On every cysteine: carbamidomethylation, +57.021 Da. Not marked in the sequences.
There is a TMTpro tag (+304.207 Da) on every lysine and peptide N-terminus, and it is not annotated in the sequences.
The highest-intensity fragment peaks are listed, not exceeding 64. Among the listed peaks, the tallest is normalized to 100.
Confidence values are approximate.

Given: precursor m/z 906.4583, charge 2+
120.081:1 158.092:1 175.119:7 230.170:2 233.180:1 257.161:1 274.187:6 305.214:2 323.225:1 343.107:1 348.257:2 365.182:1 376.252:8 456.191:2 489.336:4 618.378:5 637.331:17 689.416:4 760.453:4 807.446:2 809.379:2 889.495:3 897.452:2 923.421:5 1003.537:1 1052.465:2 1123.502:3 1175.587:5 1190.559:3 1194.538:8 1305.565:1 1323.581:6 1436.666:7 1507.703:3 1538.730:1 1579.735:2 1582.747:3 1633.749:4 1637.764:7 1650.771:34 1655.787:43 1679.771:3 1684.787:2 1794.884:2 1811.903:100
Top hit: AIEAAENGDFSEVR (0.99)
Modifications: only the fixed ones
Error: -0.1 ppm
Share of listed intensity explained: 65%
Cleavages seen: 10 of 13
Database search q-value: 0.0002
Residues whose order the peaks leave open: G8-D9, F10-E12
Explained peaks:
175.119: y_1
274.187: y_2
637.331: y_5
809.379: y_7
923.421: y_8
1052.465: y_9
1123.502: y_10
1194.538: y_11
1323.581: y_12
1436.666: y_13
376.252: b_1
489.336: b_2
618.378: b_3
689.416: b_4
760.453: b_5
889.495: b_6
1003.537: b_7
1175.587: b_9
1538.730: b_12
158.092: y_1-NH3
257.161: y_2-NH3
1305.565: y_12-H2O
348.257: a_1
897.452: prec-H2O 2+
1811.903: prec
120.081: Imm-F
305.214: whole tag

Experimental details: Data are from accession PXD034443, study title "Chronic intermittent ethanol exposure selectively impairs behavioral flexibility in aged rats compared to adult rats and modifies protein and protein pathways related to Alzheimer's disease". The sample is from Rattus norvegicus. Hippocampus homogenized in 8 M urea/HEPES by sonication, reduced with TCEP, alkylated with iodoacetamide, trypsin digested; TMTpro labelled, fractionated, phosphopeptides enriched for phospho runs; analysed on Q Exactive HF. Conditions of this sample: material: hippocampus; time: young adult (8 weeks old at start); tmt mix: ethanol gavage and water gavage rats; fraction: 8. Digested with trypsin. Measured on Q Exactive HF.